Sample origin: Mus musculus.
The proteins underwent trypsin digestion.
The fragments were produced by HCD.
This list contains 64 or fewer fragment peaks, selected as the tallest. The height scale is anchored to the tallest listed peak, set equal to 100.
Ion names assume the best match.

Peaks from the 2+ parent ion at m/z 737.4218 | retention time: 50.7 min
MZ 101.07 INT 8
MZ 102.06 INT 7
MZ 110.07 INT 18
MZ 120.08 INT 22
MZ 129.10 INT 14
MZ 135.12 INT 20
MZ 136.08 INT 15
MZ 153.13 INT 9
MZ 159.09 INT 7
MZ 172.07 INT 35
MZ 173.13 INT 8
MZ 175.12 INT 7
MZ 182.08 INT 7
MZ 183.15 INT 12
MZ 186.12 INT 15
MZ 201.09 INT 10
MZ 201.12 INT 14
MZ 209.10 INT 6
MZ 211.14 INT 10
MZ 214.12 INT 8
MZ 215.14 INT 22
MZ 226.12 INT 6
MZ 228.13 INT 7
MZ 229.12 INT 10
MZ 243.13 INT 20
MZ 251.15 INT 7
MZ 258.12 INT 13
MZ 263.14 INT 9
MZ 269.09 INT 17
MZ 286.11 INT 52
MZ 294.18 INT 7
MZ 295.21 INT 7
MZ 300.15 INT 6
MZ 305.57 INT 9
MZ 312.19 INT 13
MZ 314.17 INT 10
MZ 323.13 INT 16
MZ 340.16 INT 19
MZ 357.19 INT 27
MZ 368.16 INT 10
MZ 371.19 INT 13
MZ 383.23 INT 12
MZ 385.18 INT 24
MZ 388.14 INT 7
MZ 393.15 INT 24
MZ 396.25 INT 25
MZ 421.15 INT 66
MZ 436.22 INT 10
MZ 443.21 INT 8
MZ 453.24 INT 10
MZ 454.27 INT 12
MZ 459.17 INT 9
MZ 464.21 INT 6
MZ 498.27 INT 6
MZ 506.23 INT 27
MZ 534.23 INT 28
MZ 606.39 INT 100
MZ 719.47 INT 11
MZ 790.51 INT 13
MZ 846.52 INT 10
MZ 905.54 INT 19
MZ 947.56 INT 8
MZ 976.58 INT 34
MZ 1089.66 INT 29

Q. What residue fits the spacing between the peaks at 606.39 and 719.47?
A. Difference 113.08, in line with leucine or isoleucine (L/I) (residue mass 113.08).

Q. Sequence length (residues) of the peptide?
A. The peptide is 15 residues long.

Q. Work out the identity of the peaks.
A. [(153.13, "y1"), (295.21, "y3"), (396.25, "y4"), (606.39, "y6"), (719.47, "y7"), (790.51, "y8"), (905.54, "y9"), (976.58, "y10"), (1089.66, "y11"), (172.07, "b2"), (286.11, "b3"), (385.18, "b4"), (498.27, "b5"), (135.12, "y1-H2O"), (269.09, "b3-NH3"), (368.16, "b4-NH3"), (258.12, "a3"), (357.19, "a4"), (294.18, "int PIT-H2O"), (300.15, "int LAD"), (312.19, "int PIT"), (371.19, "int LADA"), (383.23, "int PITA"), (454.27, "int PITAA")]

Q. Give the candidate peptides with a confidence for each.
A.
1. GNNVLADAIPITAAK(+6) (99%)

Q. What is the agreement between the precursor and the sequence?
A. A theoretical m/z of 737.4220 puts the error at -0.3 ppm.